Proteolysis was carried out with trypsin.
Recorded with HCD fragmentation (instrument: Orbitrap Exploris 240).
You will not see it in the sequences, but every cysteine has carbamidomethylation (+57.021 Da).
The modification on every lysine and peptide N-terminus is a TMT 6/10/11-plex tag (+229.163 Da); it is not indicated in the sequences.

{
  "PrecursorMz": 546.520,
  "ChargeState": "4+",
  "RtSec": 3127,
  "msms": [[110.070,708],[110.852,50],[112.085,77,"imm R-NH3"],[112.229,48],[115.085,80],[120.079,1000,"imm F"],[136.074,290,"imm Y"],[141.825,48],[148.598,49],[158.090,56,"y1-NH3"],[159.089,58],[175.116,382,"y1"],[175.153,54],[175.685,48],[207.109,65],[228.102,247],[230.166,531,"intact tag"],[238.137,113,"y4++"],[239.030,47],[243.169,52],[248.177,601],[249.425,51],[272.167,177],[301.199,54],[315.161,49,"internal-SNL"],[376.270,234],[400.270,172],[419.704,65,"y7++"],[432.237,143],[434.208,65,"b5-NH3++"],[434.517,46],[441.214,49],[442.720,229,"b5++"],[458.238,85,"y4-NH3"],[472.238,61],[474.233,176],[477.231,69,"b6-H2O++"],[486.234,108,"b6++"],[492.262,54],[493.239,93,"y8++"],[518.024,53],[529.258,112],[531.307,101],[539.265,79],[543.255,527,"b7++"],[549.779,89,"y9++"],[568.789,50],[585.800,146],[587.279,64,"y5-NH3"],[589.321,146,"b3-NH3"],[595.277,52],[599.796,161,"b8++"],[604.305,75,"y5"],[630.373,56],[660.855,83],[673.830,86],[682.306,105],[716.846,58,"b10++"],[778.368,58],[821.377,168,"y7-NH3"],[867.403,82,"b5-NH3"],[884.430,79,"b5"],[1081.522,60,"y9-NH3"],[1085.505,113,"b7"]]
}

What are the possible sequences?
RYGYDSNLFSFESGRR (confidence 0.99)

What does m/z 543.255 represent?
m/z 543.255 is due to b7++, that is, the first 7 residues (RYGYDSN), charge 2+.

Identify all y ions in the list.
y1, y4, y5, y7, y8 and y9.